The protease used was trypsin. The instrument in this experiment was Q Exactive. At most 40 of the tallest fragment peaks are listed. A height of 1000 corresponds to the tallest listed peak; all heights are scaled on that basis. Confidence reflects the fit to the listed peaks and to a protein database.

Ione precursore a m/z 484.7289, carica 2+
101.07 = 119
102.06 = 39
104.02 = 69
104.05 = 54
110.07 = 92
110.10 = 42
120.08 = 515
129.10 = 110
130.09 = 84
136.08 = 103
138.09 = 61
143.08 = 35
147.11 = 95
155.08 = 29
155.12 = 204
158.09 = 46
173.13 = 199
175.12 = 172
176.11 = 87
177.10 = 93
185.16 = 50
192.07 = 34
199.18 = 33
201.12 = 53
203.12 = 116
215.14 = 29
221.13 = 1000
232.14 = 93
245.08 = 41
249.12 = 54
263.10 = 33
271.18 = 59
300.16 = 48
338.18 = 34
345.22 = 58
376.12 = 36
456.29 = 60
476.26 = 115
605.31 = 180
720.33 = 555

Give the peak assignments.
102.06 [imm. E], 104.05 [imm. M], 120.08 [imm. F], 158.09 [y1-NH3+], 175.12 [y1+], 221.13 [a2+], 232.14 [y2+], 245.08 [int. DE], 249.12 [b2+], 263.10 [int. FD], 345.22 [y3+], 376.12 [int. DEM], 476.26 [y4+], 605.31 [y5+], 720.33 [y6+]

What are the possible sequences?
#1 TFDEMIGR 99%

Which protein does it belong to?
Glutamate synthase [NADPH] large chain (gltA, P39812), residues 1168 to 1175.

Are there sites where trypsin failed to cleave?
No, none.